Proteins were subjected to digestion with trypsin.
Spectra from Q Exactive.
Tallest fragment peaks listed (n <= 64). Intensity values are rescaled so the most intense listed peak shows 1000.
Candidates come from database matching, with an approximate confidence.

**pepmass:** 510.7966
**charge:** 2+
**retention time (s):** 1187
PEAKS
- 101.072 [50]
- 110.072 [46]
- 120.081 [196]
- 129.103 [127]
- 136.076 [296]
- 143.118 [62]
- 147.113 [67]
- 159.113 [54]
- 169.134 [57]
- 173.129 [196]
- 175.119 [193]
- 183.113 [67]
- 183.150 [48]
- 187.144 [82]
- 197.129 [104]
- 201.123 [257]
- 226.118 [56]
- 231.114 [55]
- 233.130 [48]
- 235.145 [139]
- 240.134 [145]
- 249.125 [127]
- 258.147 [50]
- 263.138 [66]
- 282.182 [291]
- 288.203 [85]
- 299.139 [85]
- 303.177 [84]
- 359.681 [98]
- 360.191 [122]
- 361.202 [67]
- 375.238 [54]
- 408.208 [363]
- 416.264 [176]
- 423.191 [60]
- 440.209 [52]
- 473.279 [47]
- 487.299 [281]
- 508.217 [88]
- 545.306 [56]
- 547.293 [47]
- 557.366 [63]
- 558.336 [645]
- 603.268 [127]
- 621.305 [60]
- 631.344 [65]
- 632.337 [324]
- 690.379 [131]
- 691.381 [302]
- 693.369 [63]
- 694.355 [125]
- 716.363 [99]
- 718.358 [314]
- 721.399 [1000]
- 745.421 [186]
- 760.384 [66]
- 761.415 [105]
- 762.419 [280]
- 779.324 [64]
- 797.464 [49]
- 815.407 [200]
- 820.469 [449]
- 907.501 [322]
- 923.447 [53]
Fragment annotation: 721.399 = y6, 558.336 = y5, 820.469 = y7, 907.501 = y8, 136.076 = immonium Y, 282.182 = b3-H2O, 487.299 = y4, 201.123 = b2, 173.129 = a2, 175.119 = y1, 416.264 = y3, 235.145 = internal VY-CO, 303.177 = y2, 183.113 = b2-H2O, 361.202 = y6^2, 263.138 = internal VY, 101.072 = immonium Q
Proposed sequence: LSVYAALQR
Confidence: high, 99%
Modified residues: none | Calculated monoisotopic mass: 1019.5764 Da | Precursor mass error: +2.2 ppm | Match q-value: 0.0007 | Observed mass: 1019.579 Da | Residues whose order the peaks leave open: none